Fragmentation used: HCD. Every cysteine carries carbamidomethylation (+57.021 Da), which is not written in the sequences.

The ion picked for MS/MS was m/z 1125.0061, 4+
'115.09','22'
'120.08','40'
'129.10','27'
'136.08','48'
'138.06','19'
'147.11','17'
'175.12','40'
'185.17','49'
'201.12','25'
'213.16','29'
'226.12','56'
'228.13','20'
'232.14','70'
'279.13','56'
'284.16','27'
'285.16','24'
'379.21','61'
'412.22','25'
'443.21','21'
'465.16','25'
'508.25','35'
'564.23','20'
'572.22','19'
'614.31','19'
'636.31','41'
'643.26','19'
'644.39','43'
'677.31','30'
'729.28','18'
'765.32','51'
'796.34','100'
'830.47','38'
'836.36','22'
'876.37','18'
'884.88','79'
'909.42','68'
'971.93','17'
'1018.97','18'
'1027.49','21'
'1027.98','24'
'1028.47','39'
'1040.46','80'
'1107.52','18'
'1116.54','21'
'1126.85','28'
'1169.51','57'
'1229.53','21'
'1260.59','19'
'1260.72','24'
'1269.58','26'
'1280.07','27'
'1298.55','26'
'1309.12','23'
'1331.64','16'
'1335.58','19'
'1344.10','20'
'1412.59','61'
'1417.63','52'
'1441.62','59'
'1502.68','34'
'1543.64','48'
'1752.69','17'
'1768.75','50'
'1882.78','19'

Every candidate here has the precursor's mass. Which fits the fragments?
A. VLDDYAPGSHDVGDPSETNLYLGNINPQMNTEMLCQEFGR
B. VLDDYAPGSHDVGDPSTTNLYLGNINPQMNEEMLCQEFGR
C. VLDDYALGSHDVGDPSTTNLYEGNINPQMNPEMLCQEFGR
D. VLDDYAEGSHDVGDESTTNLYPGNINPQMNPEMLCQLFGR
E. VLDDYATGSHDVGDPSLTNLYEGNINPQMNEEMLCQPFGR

B
A count of matched b and y ions gives 14 for A, 22 for B, 12 for C, 6 for D and 6 for E.

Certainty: 0.99
Annotation: immonium F at 120.08, immonium Y at 136.08, y1 at 175.12, a2 at 185.17, b2 at 213.16, internal PQ at 226.12, internal NL at 228.13, y2 at 232.14, internal LGN at 285.16, y3 at 379.21, b4 at 443.21, internal DDYA at 465.16, y4 at 508.25, internal PSTTNL at 614.31, y5 at 636.31, b6 at 677.31, internal PQMNEE at 729.28, y6 at 796.34, y13^2 at 836.36, y14-NH3^2 at 876.37, y14^2 at 884.88, y7 at 909.42, b20-H2O^2 at 1018.97, b20^2 at 1027.98, b20^2+i at 1028.47, y8 at 1040.46, y9 at 1169.51, b12 at 1269.58, y10 at 1298.55, y11 at 1412.59, b14 at 1441.62, y12 at 1543.64, y14 at 1768.75, y15 at 1882.78